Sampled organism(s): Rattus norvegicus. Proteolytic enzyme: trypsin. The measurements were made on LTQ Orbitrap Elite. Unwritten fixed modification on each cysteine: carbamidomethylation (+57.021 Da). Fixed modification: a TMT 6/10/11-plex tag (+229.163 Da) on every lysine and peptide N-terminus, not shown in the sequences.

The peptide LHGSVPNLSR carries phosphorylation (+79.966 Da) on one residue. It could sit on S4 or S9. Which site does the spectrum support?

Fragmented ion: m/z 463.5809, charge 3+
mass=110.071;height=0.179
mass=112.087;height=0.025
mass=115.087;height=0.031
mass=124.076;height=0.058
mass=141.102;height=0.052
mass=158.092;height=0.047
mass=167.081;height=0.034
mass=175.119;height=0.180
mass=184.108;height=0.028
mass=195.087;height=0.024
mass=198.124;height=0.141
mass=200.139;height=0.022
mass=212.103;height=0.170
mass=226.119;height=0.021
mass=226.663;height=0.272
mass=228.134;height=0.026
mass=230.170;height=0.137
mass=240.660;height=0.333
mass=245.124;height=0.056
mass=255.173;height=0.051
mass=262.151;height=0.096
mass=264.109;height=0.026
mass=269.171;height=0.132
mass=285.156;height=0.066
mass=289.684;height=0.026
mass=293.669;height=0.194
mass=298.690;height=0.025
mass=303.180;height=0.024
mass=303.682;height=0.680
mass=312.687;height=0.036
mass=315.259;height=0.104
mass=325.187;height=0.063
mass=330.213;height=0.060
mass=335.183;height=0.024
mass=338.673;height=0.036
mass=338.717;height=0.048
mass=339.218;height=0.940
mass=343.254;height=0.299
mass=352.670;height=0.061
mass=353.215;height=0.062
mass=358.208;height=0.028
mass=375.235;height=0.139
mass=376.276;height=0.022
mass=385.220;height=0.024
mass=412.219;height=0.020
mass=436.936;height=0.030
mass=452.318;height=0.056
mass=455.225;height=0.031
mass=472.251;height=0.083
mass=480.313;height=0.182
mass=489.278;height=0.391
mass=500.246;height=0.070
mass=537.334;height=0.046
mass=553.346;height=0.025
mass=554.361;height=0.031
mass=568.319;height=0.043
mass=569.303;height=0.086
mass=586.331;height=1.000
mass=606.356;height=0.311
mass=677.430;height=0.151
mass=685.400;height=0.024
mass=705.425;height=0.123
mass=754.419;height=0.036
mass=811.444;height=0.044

LHGS[Phospho]VPNLSR, modified at S4. With the modification on S4 there is a fit to y5 2+ at 293.669, y4 at 489.278 and y5 at 586.331; with it on S9 there is not.

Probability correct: 0.99
Fragment ions:
- 110.07: imm. H
- 112.09: imm. R-NH3
- 158.09: y1-NH3
- 175.12: y1
- 184.11: internal-PN-CO
- 195.09: internal-HG
- 200.14: internal-NL-CO
- 212.10: internal-PN
- 228.13: internal-NL
- 230.17: intact tag
- 240.66: b2 2+
- 245.12: y2-NH3
- 262.15: y2
- 269.17: b3 2+
- 285.16: y5-NH3 2+
- 293.67: y5 2+
- 303.68: b4-H3PO4 2+
- 315.26: a1
- 325.19: internal-PNL
- 343.25: b1
- 352.67: b4 2+
- 353.22: b5-H3PO4 2+
- 358.21: y3-NH3
- 375.24: y3
- 412.22: internal-PNLS
- 452.32: a2
- 472.25: y4-NH3
- 480.31: b2
- 489.28: y4
- 537.33: b3
- 568.32: y5-H2O
- 569.30: y5-NH3
- 586.33: y5
- 606.36: b4-H3PO4
- 685.40: y6
- 705.43: b5-H3PO4
- 754.42: y7-H3PO4
- 811.44: y8-H3PO4